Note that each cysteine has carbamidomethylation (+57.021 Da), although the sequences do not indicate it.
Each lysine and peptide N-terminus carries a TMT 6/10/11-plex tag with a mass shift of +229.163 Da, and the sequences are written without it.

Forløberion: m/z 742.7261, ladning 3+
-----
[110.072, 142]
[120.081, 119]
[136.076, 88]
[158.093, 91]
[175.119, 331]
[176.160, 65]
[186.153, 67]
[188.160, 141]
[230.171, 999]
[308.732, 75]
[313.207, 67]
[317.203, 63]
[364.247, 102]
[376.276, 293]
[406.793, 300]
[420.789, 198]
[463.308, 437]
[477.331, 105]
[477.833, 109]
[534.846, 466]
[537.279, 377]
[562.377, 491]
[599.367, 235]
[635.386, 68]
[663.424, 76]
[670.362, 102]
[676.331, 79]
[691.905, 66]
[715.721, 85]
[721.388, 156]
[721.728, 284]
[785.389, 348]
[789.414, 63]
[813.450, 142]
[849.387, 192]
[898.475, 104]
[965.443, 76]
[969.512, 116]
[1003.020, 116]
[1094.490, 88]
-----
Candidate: M(+15.99)KGLIDEANQDFTNR
Assignment confidence: 90%
PTMs: oxidation on M1
Theoretical neutral mass: 2225.1516 Da
Precursor error: +2.2 ppm
Intensity explained: 29%
Backbone bonds with an ion: 5 of 14
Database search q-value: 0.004
Assigned peaks: 230.171: intact tag | 537.279: y4 | 175.119: y1 | 120.081: imm. F | 969.512: b13^2 | 158.093: y1-17 | 1094.490: y9 | 965.443: y8

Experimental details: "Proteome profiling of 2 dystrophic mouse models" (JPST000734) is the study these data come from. Sample from Mus musculus. Recorded for this sample: strain: C57BL/6 background; material: tibialis anterior muscle; health: mixed: healthy and Duchenne muscular dystrophy models; time: 80 weeks of age; multiplexed genotypes: wild type, mdx, mdx52 (3 mice each); fraction: IEF fraction 54. The proteins had been digested by trypsin. Fragment spectra were generated by HCD and measured on Q Exactive.